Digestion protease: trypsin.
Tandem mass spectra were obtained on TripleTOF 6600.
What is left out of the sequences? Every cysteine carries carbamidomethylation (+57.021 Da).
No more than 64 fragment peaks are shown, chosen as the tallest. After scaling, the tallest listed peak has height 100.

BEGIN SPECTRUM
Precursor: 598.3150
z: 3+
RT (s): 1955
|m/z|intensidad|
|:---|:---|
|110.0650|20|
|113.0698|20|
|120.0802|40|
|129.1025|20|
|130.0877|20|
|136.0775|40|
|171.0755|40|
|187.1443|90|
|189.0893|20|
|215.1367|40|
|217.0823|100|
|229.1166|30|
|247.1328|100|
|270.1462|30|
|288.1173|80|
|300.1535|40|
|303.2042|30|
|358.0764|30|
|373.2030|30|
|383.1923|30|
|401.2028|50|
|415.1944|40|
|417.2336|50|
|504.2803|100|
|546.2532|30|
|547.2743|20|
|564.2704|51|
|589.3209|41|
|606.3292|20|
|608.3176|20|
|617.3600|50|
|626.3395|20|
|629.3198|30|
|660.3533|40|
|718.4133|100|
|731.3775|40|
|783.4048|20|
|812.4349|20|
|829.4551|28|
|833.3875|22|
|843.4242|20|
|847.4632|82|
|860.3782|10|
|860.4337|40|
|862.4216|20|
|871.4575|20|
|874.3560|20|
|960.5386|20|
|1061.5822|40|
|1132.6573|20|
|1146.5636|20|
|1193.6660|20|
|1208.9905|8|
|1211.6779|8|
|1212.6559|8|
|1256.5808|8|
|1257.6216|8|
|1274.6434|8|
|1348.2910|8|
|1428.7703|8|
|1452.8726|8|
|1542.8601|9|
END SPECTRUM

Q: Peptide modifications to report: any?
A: No.

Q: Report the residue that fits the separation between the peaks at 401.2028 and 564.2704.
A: Measured gap 163.0676 versus residue mass 163.0633: a match to tyrosine (Y).

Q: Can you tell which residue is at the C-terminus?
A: K, that is, lysine.

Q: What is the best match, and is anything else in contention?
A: TDAIYPATLETISNVGK (99%)

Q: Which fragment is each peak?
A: [(129.1025, "y1-H2O"), (130.0877, "y1-NH3"), (136.0775, "Y immonium"), (189.0893, "a2"), (217.0823, "b2"), (270.1462, "int. PAT"), (288.1173, "b3"), (300.1535, "int. DAI"), (303.2042, "y3"), (383.1923, "b4-H2O"), (401.2028, "b4"), (504.2803, "y5"), (546.2532, "b5-H2O"), (564.2704, "b5"), (606.3292, "y12-H2O++"), (617.3600, "y6"), (718.4133, "y7"), (829.4551, "y8-H2O"), (833.3875, "b8"), (847.4632, "y8"), (960.5386, "y9"), (1061.5822, "y10"), (1211.6779, "y12-H2O"), (1212.6559, "y12-NH3")]

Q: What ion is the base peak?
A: m/z 718.4133 is identified as y7, representing the last 7 residues (TISNVGK), charge 1+.

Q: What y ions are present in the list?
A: y3, y5, y6, y7, y8, y9 and y10.

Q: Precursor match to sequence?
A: Error in ppm: -1.3 (calculated m/z 598.3158).